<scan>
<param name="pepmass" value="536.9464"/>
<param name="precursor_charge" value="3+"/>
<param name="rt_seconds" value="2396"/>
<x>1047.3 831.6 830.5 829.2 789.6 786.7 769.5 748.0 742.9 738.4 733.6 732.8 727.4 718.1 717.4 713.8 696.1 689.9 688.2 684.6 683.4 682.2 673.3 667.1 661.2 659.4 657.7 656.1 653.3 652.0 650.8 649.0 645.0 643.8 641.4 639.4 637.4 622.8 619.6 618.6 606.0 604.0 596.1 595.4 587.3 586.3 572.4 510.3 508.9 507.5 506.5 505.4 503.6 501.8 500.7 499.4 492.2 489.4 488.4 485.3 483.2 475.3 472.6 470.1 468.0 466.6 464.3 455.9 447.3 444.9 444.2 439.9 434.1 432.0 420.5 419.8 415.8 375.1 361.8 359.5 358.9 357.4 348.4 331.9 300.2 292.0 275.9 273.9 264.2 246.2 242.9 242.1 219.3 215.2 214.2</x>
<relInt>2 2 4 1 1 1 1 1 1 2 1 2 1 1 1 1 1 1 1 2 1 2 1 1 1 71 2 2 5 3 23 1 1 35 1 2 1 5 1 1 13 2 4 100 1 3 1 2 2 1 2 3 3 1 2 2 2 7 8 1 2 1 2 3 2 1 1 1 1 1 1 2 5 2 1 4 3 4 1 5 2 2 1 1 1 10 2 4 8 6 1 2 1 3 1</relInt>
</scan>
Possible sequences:
1. [Carbamidomethyl]-SFQPDTGRIEVFR - 80%
2. other - 20%
What each peak is: 264.2 (a2), 292.0 (b2), 595.4 (y10++), 643.8 (b11++), 650.8 (y11-NH3++ or y11-H2O++), 659.4 (y11++), 732.8 (y12++)

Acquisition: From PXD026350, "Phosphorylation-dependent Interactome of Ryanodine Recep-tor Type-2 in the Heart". Species sampled: Mus musculus. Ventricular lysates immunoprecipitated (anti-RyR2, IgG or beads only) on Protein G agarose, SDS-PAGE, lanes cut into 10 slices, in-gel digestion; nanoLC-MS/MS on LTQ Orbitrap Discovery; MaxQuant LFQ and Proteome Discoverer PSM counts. Sample conditions: material: heart ventricle lysate. Protease: trypsin. Note that the data were acquired on LTQ Orbitrap Discovery with CID fragmentation. MS2 resolution: low (0.5 m/z tolerance).